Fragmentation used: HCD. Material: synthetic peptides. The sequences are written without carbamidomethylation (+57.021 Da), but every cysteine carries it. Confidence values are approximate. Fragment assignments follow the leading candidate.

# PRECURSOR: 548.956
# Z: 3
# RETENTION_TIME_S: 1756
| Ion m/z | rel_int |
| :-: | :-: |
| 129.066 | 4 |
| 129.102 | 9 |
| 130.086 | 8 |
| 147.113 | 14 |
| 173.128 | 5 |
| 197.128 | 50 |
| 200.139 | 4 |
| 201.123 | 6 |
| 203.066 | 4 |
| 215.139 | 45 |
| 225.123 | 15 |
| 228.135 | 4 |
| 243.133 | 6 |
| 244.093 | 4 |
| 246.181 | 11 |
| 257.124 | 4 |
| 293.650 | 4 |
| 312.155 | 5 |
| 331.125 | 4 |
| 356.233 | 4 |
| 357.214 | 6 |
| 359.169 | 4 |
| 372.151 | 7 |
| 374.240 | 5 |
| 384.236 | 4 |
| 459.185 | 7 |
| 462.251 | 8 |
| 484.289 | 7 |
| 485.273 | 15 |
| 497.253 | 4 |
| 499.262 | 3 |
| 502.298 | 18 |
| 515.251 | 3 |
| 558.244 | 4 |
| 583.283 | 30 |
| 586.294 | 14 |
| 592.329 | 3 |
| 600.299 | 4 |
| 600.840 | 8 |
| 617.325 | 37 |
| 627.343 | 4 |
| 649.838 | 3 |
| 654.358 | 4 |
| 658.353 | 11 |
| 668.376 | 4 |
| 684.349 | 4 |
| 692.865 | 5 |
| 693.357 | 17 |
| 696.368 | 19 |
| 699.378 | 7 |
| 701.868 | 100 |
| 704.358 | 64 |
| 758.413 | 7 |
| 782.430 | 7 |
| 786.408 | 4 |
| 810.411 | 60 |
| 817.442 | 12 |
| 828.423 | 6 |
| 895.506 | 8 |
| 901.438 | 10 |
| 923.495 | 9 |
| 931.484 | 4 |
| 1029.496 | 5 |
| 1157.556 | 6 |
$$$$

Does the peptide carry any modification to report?
No, none to report.

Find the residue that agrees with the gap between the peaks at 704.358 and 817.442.
It works out to 113.084, which fits leucine or isoleucine (L/I) (residue mass 113.084).

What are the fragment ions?
y12^2+ 701.87, y6 704.36, b7-H2O 810.41, a2 215.14, y5 617.33, b5-H2O 583.28, b6-H2O 696.37, y4 502.30, y12-NH3^2+ 693.36, b2-H2O 225.12, y4-NH3 485.27, y1 147.11, y7 817.44, y2 246.18, y11^2+ 658.35, y1-H2O 129.10, b8-H2O 923.50, b8-H2O^2+ 462.25, y10^2+ 600.84, y1-NH3 130.09, int. SDQQ 459.19, y13^2+ 758.41, y4-H2O 484.29, int. DQQ 372.15, int. LS 201.12, b7 828.42, b2 243.13, y3-NH3 357.21, y3 374.24, int. LS-CO 173.13, b3-H2O 312.16, y12-H2O^2+ 692.87, y8 931.48, int. QQ 257.12, int. LN 228.14, int. SD 203.07, int. SDR 359.17, y5-NH3 600.30, int. DQ 244.09, int. RLN 384.24, int. SDQ 331.13, int. LN-CO 200.14, y10-NH3^2+ 592.33, int. DRLN 499.26, y11-NH3^2+ 649.84

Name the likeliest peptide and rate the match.
ELSDRLNLSDQQVK
Chance of being right: 99%

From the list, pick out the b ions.
b2 and b7.

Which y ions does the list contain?
y1, y2, y3, y4, y5, y6, y7, y8, y10, y11, y12 and y13.

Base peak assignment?
m/z 701.868: y12^2+, the last 12 residues (SDRLNLSDQQVK), charge 2+.

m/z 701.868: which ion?
mz=701.868; ion=y12^2+; description=the last 12 residues (SDRLNLSDQQVK), charge 2+